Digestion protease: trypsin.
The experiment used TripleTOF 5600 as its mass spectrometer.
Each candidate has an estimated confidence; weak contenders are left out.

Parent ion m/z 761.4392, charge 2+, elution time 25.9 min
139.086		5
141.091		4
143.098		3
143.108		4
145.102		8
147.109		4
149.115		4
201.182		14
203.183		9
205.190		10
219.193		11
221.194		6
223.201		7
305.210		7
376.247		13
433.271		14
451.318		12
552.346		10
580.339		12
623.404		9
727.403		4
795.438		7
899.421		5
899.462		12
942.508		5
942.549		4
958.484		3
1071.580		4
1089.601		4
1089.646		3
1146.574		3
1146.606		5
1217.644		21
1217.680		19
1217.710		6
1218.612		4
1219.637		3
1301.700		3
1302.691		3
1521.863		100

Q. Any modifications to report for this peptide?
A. Yes, as follows: an iTRAQ 8-plex tag on the N-terminus and an iTRAQ 8-plex tag on K9.

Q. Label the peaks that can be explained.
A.
376.247,b1
433.271,b2
451.318,y1
552.346,a3
580.339,b3
623.404,y3
727.403,b4
795.438,y5
899.462,b6
942.508,y6
1071.580,y7-H2O
1089.601,y7
1146.606,y8

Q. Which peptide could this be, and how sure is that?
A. (itraq8)-AGFFGDATK(itraq8)
Reliability: 90%
Next best: none in contention